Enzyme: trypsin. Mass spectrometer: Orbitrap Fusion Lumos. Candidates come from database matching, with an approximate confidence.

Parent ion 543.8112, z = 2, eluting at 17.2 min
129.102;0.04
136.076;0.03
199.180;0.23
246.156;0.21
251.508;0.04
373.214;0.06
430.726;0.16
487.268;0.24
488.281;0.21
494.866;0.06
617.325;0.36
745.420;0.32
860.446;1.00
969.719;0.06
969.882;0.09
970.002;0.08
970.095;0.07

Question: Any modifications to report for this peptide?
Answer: No, none.

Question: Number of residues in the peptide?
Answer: The peptide has 9 residues.

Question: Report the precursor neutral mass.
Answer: Evaluating 2 × (m/z − 1.00728) gives 1085.608 Da.

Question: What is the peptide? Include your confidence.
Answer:
1) IIDKELEAR (0.99)

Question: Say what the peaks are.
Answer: a_2 = 199.180 | y_2 = 246.156 | y_6++ = 373.214 | y_7++ = 430.726 | y_8++ = 487.268 | y_4 = 488.281 | y_5 = 617.325 | y_6 = 745.420 | y_7 = 860.446